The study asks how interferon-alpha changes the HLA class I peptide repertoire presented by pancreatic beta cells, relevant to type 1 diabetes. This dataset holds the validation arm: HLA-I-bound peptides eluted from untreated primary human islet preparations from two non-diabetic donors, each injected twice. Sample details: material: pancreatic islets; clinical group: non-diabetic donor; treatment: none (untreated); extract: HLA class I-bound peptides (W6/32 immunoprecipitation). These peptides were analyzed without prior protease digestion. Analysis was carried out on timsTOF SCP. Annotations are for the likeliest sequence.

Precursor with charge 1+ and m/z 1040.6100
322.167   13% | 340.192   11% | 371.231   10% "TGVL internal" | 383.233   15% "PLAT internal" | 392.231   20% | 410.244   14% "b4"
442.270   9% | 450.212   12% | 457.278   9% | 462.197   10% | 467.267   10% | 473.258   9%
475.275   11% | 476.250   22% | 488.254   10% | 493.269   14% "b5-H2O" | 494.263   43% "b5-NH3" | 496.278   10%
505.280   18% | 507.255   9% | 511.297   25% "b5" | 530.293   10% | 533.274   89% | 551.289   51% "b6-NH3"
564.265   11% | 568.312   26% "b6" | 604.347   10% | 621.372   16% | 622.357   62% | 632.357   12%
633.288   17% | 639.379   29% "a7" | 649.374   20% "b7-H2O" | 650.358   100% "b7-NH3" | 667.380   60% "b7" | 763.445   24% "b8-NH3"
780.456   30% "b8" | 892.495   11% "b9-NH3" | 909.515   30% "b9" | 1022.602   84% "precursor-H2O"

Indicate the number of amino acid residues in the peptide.
10 residues in total.

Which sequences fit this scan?
QPLATGVLEL
Est. probability: 99%

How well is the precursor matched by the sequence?
m/z calculated: 1040.5986. Resulting error: +10.9 ppm.

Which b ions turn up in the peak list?
b4, b5, b6, b7, b8 and b9.

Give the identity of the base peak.
Ion: b7-NH3. m/z: 650.358. Corresponds to the first 7 residues (QPLATGV), charge 1+ after loss of ammonia.

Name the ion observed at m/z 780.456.
m/z 780.456 = b8; the first 8 residues (QPLATGVL), charge 1+.